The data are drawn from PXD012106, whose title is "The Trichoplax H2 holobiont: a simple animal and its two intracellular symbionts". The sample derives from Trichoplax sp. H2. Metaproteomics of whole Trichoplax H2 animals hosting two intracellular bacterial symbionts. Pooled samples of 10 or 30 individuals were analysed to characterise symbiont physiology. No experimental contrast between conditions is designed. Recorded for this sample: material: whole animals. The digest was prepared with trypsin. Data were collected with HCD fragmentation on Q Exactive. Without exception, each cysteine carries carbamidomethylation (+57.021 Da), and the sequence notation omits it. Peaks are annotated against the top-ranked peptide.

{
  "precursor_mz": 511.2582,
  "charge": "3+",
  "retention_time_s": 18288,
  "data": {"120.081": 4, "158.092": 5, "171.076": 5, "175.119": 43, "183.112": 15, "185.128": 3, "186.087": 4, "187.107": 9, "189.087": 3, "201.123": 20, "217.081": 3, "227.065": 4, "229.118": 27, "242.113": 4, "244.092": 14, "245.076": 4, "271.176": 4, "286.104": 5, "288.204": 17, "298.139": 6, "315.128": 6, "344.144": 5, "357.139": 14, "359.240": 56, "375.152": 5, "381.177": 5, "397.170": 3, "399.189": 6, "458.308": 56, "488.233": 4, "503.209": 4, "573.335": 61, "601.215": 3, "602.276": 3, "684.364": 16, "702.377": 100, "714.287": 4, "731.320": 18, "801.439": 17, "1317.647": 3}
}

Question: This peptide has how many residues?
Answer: A total of 14 residues.

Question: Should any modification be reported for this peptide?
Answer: No, none.

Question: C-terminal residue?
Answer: The residue is arginine (R).

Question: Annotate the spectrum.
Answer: y1-NH3 at 158.092 | int. ST-H2O at 171.076 | y1 at 175.119 | int. AI at 185.128 | int. AN at 186.087 | int. ST at 189.087 | a2 at 201.123 | int. ED-CO at 217.081 | int. ED-H2O at 227.065 | b2 at 229.118 | int. NE at 244.092 | int. ED at 245.076 | y2-NH3 at 271.176 | y2 at 288.204 | b3-H2O at 298.139 | int. ANE at 315.128 | int. VED at 344.144 | y3 at 359.240 | int. DSTA at 375.152 | b4-H2O at 399.189 | y4 at 458.308 | b5 at 488.233 | y5 at 573.335 | b6 at 602.276 | y6-H2O at 684.364 | y6 at 702.377 | b7-NH3 at 714.287 | b7 at 731.320 | y7 at 801.439

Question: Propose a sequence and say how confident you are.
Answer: IDSTANEVEDVAIR (very strong, 99%)

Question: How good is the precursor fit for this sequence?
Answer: Error in ppm: +0.1 (calculated m/z 511.2581).